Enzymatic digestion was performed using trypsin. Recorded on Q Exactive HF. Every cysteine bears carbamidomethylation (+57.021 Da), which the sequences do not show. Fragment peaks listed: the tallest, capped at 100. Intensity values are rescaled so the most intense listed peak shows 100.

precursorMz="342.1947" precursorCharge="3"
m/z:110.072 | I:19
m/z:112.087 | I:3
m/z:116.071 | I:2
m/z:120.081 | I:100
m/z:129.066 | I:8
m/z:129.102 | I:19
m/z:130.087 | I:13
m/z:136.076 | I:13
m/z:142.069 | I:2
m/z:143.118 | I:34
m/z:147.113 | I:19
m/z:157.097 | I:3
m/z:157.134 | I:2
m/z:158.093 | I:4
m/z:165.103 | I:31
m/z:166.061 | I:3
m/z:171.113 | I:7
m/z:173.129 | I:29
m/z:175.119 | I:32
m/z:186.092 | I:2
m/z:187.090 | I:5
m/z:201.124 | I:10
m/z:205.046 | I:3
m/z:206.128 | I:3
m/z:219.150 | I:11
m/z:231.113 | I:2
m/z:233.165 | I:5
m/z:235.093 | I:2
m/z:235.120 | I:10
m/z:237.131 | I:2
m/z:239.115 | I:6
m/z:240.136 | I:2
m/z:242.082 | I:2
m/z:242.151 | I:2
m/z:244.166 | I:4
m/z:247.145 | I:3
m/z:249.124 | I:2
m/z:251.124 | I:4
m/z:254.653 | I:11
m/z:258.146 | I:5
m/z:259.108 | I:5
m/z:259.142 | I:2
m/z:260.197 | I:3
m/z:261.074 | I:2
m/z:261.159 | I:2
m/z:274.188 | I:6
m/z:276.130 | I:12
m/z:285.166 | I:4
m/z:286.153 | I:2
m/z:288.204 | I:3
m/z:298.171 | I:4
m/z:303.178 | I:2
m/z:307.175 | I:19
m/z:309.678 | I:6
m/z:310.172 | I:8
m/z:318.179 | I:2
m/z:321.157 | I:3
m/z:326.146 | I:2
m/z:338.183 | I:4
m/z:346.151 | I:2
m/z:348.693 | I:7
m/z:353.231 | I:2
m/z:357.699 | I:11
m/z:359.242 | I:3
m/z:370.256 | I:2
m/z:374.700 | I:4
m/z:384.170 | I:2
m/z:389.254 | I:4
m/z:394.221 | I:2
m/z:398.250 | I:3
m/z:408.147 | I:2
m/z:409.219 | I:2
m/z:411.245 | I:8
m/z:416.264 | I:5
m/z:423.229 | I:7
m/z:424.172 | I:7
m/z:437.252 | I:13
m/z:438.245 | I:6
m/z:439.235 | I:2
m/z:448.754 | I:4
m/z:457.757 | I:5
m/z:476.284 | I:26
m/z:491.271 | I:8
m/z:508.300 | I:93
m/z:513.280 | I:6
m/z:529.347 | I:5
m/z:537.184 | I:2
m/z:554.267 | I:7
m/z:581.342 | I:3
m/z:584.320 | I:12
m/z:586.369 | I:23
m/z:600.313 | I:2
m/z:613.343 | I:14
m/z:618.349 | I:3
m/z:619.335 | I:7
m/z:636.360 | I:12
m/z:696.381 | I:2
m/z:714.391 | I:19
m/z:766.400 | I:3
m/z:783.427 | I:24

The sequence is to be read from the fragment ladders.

Neutral precursor mass: 1023.562 Da, from m/z 342.1947 at charge 3+.

We read the y series from the C-terminus, starting from water plus a proton (19.018):
y1 175.119: +156.101 = R
y2 274.188: +99.069 = V
y3 411.245: +137.057 = H
y4 508.300: +97.055 = P
y5 636.360: +128.060 = Q
y6 783.427: +147.067 = F
End of the y ladder to MH+: 241.14 = a gap that could be L/I + Q

b series from the N-terminal end, starting value H+ (1.007):
b ion 129.066: +128.059 = a gap that could be Q, or A + G
b ion 242.151: +113.085 = L/I

Result: {128.059}LFQPHVR, incomplete where a mass is shown. Any L could be I.

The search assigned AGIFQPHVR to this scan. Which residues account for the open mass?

- AG: calculated 128.059, observed 128.059
The peptide's calculated mass is 1023.561 Da.

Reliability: firm
Identified fragments:
110.072 Imm-H
112.087 Imm-R-NH3
120.081 Imm-F
129.066 b2
158.093 y1-NH3
175.119 y1
206.128 y3^2+
242.151 b3
254.653 y4^2+
274.188 y2
310.172 y5-NH3^2+
318.179 int. GIF
394.221 y3-NH3
411.245 y3
491.271 y4-NH3
508.300 y4
619.335 y5-NH3
636.360 y5
766.400 y6-NH3
783.427 y6